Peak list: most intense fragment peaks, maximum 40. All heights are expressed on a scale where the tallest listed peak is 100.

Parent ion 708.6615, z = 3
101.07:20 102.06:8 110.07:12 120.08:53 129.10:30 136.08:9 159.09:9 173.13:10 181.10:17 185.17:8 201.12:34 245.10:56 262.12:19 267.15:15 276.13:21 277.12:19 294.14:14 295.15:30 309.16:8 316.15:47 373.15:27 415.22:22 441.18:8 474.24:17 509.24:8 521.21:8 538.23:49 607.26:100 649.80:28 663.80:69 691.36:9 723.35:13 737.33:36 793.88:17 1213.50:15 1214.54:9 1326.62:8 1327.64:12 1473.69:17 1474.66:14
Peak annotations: y2 +QF at 294.14 | y3 +M[+15.9949] at 441.18 | y4 +P at 538.23 | b11 at 1213.50 | b11++ at 607.26 | b12++ +L at 663.80 | b13++ +F at 737.33 | b14++ +I at 793.88 | y2-H2O at 276.13 | y2-NH3 at 277.12 | y4-CH4SO at 474.24 | PM[+15.9949] internal at 245.10 | PM[+15.9949]Q internal at 373.15 | imm. Q at 101.07 | imm. E at 102.06 | imm. H at 110.07 | imm. F at 120.08
Hits:
- KVEAAHC[+57.0215]AAC[+57.0215]DLFIPM[+15.9949]QF [90%]
Mods: carbamidomethylation on C7, carbamidomethylation on C10 and oxidation on M16
Formula: C93H142N24O27S3
Calculated monoisotopic mass: 2122.9638 Da
Error: -0.5 ppm
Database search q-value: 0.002
Neutral mass: 2122.963 Da
Order taken from the database: K1-D11, Q17-F18

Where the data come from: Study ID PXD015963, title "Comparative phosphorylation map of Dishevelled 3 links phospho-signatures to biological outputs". Sampled organism(s): Homo sapiens. Sample details: strain: HEK293T; material: cells, anti-FLAG immunoprecipitate (DVL3 gel band); genotype: FLAG-DVL3 overexpression; treatment: Aurora A co-expression; extract: unenriched digest. The proteins had been digested by trypsin. The spectra come from LTQ Orbitrap Elite, and fragmentation was by HCD.